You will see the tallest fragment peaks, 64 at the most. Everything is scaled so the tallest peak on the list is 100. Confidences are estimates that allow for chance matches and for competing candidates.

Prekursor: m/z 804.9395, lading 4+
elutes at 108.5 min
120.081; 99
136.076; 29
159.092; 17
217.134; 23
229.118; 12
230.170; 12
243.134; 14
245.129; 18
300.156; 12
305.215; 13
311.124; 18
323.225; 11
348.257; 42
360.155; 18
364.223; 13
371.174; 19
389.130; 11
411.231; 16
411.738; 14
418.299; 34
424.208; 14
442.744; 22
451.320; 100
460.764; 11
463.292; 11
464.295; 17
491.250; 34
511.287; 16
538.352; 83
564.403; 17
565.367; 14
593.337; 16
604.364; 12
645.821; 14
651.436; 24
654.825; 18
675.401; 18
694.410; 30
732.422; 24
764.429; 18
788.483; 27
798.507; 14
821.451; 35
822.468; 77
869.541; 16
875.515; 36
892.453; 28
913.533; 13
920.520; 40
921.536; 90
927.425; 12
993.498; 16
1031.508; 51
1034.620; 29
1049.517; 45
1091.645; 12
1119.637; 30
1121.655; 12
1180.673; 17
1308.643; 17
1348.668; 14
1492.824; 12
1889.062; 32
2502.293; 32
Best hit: [TMTpro]-IFEQVLSELEPLC[Carbamidomethyl]LAEQDFISK[TMTpro]
Certainty: 0.99
Mass error: +0.1 ppm | Explained intensity: 40% | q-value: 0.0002 | Residues the ladder does not order: E8-E10, P11-Q17
Marked peaks: immonium F 120.081, intact tag 305.215, int(PLC[Carbamidomethyl]) 371.174, b1 418.299, y1 451.320, y2 538.352, b2 565.367, y3 651.436, b3 694.410, y4 798.507, b4 822.468, y5 913.533, b5 921.536, b6 1034.620, b7 1121.655, b10 1492.824

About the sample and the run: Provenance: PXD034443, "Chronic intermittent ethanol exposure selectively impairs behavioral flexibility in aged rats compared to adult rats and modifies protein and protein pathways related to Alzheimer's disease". The origin of the sample is Rattus norvegicus. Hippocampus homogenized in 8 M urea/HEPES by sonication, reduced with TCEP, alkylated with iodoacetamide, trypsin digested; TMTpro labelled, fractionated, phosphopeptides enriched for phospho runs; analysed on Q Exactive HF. Recorded for this sample: material: hippocampus; time: young adult (8 weeks old at start); tmt mix: ethanol gavage and water gavage rats; fraction: 6. Digestion enzyme: trypsin. The experiment used Q Exactive HF as its mass spectrometer.